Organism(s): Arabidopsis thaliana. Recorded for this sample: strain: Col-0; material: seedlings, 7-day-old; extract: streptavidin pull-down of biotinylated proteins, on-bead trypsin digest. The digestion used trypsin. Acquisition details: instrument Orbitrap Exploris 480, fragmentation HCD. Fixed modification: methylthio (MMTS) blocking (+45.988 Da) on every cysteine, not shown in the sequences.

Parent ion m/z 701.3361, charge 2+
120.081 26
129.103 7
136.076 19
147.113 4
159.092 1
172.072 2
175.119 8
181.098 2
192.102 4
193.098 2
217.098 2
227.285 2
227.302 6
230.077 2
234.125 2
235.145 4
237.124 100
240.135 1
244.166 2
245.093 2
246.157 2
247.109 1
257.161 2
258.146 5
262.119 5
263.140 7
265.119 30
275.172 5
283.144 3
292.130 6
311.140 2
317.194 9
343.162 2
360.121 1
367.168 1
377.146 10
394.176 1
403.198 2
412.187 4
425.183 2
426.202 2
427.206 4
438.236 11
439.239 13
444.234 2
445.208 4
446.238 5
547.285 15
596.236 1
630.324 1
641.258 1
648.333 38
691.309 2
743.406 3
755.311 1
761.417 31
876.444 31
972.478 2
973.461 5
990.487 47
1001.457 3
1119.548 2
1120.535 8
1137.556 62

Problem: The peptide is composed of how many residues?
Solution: Peptide length = 12 residues.

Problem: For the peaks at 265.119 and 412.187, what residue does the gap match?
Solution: The gap is 147.068, which matches phenylalanine (F), residue mass 147.068.

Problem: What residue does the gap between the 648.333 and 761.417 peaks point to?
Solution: Between the peaks lies a gap of 113.084, matching leucine or isoleucine (L/I), for which the residue mass is 113.084.

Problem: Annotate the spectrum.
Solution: 120.081 Imm-F | 136.076 Imm-Y | 175.119 y1 | 230.077 internal-ND | 234.125 internal-FN-CO | 237.124 a2 | 246.157 y2 | 247.109 b2-H2O | 262.119 internal-FN | 265.119 b2 | 283.144 internal-YF-CO | 311.140 internal-YF | 317.194 y3 | 343.162 internal-NDL | 377.146 internal-FND | 394.176 b3-H2O | 412.187 b3 | 425.183 internal-YFN | 446.238 y4 | 547.285 y5 | 630.324 y6-H2O | 641.258 b5 | 648.333 y6 | 743.406 y7-H2O | 761.417 y7 | 876.444 y8 | 972.478 y9-H2O | 973.461 y9-NH3 | 990.487 y9 | 1119.548 y10-H2O | 1120.535 y10-NH3 | 1137.556 y10

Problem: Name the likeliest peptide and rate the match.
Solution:
1. TYFNDLTTEAAR [0.99]

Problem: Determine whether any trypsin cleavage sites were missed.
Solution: None present.